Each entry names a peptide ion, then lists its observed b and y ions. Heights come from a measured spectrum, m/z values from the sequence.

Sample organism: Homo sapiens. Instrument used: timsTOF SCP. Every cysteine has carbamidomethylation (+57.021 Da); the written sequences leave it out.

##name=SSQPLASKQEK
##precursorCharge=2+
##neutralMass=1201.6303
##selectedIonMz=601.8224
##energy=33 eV
Peak;MZ;relative abundance;Ion
1;276.16;456;y2
2;303.13;279;b3
3;404.21;829;y3
4;532.31;368;y4
5;584.30;877;b6
6;619.34;740;y5
7;690.38;456;y6
8;799.43;230;b8
9;803.46;500;y7
10;900.51;1000;y8
11;1056.53;108;b10
$$$$

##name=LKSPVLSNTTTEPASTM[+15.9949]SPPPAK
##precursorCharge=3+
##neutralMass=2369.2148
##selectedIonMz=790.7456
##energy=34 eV
Peak;MZ;relative abundance;Ion
1;466.23;929;y9^2+
2;509.31;616;y5
3;550.28;964;y11^2+
4;596.34;821;y6
5;614.80;938;y12^2+
6;844.42;491;y8
7;923.45;1000;y18^2+
8;940.55;946;b9
9;1002.49;652;y10
$$$$

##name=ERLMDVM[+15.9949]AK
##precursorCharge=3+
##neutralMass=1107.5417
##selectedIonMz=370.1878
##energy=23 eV
Peak;MZ;relative abundance;Ion
1;286.15;639;b2
2;365.19;1000;y3
3;399.24;611;b3
4;464.25;611;y4
5;530.28;431;b4
6;579.28;861;y5
7;645.30;299;b5
8;744.37;257;b6
$$$$